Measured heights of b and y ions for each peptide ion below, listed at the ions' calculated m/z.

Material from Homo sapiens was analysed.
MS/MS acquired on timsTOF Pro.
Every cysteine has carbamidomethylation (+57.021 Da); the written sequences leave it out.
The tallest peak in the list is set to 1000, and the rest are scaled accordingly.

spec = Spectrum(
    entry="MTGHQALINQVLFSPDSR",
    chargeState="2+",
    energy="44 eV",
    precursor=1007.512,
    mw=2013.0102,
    peak_list={821.415: (578, "y7"), 739.356: (1000, "b7"), 708.331: (650, "y6"), 626.271: (735, "b6"), 561.263: (711, "y5"), 474.231: (470, "y4"), 427.176: (892, "b4")}
)

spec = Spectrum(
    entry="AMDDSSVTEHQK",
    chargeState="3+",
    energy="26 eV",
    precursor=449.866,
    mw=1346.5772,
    peak_list={1145.507: (194, "y10"), 1030.480: (292, "y9"), 915.453: (560, "y8"), 828.421: (403, "y7"), 741.389: (431, "y6"), 642.321: (1000, "y5"), 607.203: (264, "b6"), 573.257: (588, "y10^2+"), 541.273: (421, "y4"), 520.171: (343, "b5"), 458.230: (361, "y8^2+"), 414.714: (509, "y7^2+"), 412.230: (259, "y3")}
)

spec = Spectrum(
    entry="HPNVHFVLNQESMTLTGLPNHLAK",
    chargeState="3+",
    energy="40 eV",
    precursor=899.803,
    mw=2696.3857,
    peak_list={1511.789: (302, "y14"), 1402.686: (542, "b12"), 1382.746: (410, "y13"), 1315.654: (184, "b11"), 1280.671: (481, "y23^2+"), 1276.147: (302, "b23^2+"), 1186.612: (104, "b10"), 1164.674: (198, "y11"), 1063.626: (278, "y10"), 1057.059: (193, "y19^2+"), 1010.009: (410, "b18^2+"), 953.467: (467, "b17^2+"), 950.542: (486, "y9"), 944.510: (156, "b8"), 933.991: (396, "y17^2+"), 924.957: (288, "b16^2+"), 877.449: (1000, "y16^2+"), 874.433: (462, "b15^2+"), 849.494: (250, "y8"), 831.426: (373, "b7"), 820.427: (292, "y15^2+"), 817.891: (571, "b14^2+"), 792.473: (415, "y7"), 767.367: (302, "b13^2+"), 732.358: (269, "b6"), 701.847: (509, "b12^2+"), 679.389: (467, "y6"), 658.331: (396, "b11^2+"), 593.809: (458, "b10^2+"), 585.289: (538, "b5"), 582.840: (778, "y11^2+"), 532.317: (335, "y10^2+"), 529.780: (467, "b9^2+"), 468.293: (406, "y4"), 448.230: (368, "b4"), 416.217: (646, "b7^2+"), 349.162: (562, "b3"), 331.234: (245, "y3"), 235.119: (392, "b2")}
)

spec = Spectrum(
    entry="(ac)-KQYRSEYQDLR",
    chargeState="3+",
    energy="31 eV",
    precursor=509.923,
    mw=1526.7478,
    peak_list={1229.591: (196, "y9"), 997.474: (267, "b7"), 834.410: (212, "b6"), 823.394: (329, "y6"), 694.352: (882, "y5"), 679.328: (259, "y10^2+"), 677.325: (1000, "b10^2+"), 615.299: (557, "y9^2+"), 531.289: (718, "y4"), 417.709: (753, "b6^2+"), 288.203: (349, "y2")}
)

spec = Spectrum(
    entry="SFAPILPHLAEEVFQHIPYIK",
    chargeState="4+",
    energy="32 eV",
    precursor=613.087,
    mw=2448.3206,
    peak_list={1473.774: (750, "y12"), 1045.583: (250, "y8"), 910.988: (758, "y15^2+"), 898.515: (532, "y7"), 862.462: (1000, "y14^2+"), 793.932: (879, "y13^2+"), 776.414: (581, "b14^2+"), 770.456: (427, "y6"), 701.872: (855, "y11^2+"), 633.397: (879, "y5"), 629.366: (693, "b6"), 520.313: (895, "y4")}
)

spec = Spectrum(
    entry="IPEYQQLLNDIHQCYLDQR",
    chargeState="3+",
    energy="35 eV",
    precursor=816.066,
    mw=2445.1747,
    peak_list={1347.611: (90, "y10"), 1214.605: (348, "b10"), 1167.053: (537, "y18^2+"), 1119.500: (259, "y8"), 1118.526: (582, "y17^2+"), 1072.510: (214, "b17^2+"), 1054.005: (249, "y16^2+"), 982.441: (214, "y7"), 972.473: (488, "y15^2+"), 908.444: (363, "y14^2+"), 876.922: (677, "b14^2+"), 872.451: (741, "b7"), 854.383: (438, "y6"), 844.415: (567, "y13^2+"), 787.873: (707, "y12^2+"), 759.367: (293, "b6"), 732.878: (428, "b12^2+"), 731.331: (378, "y11^2+"), 694.352: (194, "y5"), 674.309: (368, "y10^2+"), 631.309: (478, "b5"), 616.796: (522, "y9^2+"), 560.254: (1000, "y8^2+"), 531.289: (328, "y4"), 503.250: (448, "b4"), 340.187: (502, "b3"), 303.178: (647, "y2"), 211.144: (383, "b2")}
)

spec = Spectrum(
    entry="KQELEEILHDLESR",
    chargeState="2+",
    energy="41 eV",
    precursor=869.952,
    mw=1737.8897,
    peak_list={1353.701: (396, "y11"), 1240.617: (569, "y10"), 1235.627: (552, "b10"), 983.541: (259, "b8"), 982.532: (621, "y8"), 870.457: (612, "b7"), 869.448: (871, "y7"), 757.373: (1000, "b6"), 756.363: (354, "y6"), 628.330: (655, "b5"), 619.305: (207, "y5"), 504.278: (422, "y4")}
)

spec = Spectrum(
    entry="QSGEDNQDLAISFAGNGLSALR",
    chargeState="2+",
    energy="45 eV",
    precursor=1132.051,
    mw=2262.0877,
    peak_list={1258.555: (516, "b12"), 1205.664: (454, "y12"), 1092.580: (477, "y11"), 1058.438: (685, "b10"), 1005.548: (377, "y10"), 987.401: (461, "b9"), 874.317: (639, "b8"), 858.479: (584, "y9"), 787.442: (492, "y8"), 730.421: (1000, "y7"), 616.378: (539, "y6"), 446.272: (385, "y4"), 288.203: (861, "y2")}
)

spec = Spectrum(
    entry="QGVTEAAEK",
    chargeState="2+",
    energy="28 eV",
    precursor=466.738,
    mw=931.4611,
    peak_list={804.410: (138, "y8"), 786.363: (302, "b8"), 747.388: (492, "y7"), 648.320: (370, "y6"), 586.283: (349, "b6"), 547.272: (111, "y5"), 418.230: (1000, "y4"), 347.193: (487, "y3"), 285.156: (455, "b3")}
)

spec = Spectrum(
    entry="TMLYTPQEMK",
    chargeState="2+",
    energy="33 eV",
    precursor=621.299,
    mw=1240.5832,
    peak_list={1140.543: (514, "y9"), 1009.502: (333, "y8"), 896.418: (572, "y7"), 733.355: (541, "y6"), 707.343: (293, "b6"), 632.307: (915, "y5"), 610.291: (365, "b5"), 535.254: (306, "y4"), 509.243: (356, "b4"), 407.196: (1000, "y3")}
)

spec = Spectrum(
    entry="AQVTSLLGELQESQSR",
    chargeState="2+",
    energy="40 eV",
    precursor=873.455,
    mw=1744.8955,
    peak_list={1447.739: (411, "y13"), 1346.691: (226, "y12"), 1259.659: (339, "y11"), 1146.575: (667, "y10"), 1033.491: (1000, "y9"), 1012.567: (351, "b10"), 976.469: (417, "y8"), 847.427: (548, "y7"), 770.441: (238, "b8"), 734.343: (667, "y6"), 713.419: (268, "b7"), 606.284: (345, "y5"), 600.335: (565, "b6"), 487.251: (381, "b5"), 477.242: (155, "y4"), 400.219: (810, "b4"), 390.210: (381, "y3"), 299.171: (428, "b3")}
)

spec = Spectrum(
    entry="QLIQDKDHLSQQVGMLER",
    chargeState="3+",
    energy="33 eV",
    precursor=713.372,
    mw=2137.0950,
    peak_list={1047.525: (270, "y9"), 960.493: (425, "y8"), 948.983: (362, "y16^2+"), 892.441: (374, "y15^2+"), 832.435: (385, "y7"), 828.412: (236, "y14^2+"), 770.899: (523, "y13^2+"), 767.405: (644, "b13^2+"), 704.376: (414, "y6"), 653.841: (115, "b11^2+"), 649.338: (535, "y11^2+"), 605.308: (988, "y5"), 589.812: (460, "b10^2+"), 546.296: (586, "b9^2+"), 480.750: (471, "y8^2+"), 242.150: (1000, "b2")}
)